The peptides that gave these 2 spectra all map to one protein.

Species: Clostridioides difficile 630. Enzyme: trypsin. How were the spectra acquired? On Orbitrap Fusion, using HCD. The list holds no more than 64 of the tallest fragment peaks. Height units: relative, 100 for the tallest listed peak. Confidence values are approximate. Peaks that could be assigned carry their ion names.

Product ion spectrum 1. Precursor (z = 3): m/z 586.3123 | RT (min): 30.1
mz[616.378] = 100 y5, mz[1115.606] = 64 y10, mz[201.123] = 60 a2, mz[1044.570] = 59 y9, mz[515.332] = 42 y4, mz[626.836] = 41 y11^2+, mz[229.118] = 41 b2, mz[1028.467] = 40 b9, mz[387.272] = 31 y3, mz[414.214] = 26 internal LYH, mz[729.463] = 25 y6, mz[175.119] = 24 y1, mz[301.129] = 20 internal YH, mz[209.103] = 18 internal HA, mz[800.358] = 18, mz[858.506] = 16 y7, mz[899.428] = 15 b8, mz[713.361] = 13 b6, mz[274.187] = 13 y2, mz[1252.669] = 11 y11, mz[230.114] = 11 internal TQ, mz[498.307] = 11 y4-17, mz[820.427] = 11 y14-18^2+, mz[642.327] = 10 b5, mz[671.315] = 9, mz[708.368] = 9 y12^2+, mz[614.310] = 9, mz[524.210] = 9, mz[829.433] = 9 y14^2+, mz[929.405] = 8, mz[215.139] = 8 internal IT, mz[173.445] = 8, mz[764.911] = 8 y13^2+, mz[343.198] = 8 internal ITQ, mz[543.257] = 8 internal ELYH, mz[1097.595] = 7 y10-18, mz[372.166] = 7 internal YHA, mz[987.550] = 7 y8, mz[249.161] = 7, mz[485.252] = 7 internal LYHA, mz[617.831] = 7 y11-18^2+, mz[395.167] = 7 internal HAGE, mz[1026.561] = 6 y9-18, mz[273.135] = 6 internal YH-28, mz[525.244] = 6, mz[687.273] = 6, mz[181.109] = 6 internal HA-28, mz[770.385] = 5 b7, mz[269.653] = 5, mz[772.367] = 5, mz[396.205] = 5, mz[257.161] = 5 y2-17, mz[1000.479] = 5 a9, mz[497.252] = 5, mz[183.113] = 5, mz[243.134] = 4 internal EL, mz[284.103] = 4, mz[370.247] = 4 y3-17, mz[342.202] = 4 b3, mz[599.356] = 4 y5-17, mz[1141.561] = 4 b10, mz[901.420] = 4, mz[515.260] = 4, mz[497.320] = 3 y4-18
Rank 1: VELYHAGEEITQLVR [0.99]

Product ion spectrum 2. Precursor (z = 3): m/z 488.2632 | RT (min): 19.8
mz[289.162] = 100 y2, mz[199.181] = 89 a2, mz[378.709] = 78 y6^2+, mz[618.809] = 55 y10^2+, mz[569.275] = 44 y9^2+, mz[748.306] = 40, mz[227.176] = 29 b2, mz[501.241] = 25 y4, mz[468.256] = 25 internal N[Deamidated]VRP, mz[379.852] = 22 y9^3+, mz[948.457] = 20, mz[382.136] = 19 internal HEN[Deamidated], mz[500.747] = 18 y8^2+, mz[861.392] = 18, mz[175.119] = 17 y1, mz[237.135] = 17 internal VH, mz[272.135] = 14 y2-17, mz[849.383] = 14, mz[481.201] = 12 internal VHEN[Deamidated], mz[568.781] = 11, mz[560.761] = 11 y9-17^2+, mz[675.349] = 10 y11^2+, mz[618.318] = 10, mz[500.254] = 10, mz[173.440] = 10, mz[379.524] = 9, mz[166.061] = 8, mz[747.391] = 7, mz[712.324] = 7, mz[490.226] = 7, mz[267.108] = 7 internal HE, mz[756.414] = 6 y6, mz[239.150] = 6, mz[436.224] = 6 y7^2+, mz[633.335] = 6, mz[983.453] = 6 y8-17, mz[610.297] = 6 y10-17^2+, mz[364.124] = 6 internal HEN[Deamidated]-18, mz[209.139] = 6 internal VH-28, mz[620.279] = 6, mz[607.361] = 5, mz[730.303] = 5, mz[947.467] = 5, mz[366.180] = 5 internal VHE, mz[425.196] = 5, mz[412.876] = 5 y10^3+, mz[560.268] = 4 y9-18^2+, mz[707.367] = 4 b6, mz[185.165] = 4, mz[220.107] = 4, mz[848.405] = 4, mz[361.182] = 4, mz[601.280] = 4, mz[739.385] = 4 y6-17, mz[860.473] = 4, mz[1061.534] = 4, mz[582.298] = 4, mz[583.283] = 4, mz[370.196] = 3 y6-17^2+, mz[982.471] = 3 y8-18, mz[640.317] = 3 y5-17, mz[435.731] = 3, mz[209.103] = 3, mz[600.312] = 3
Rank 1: LIVHEN[Deamidated]VRPDNR [0.99]

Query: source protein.
Polyribonucleotide nucleotidyltransferase (pnp, Q18BI4).

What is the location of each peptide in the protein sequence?
VELYHAGEEITQLVR (233-247), LIVHENVRPDNR (310-321).

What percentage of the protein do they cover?
27 out of 703 residues (4%).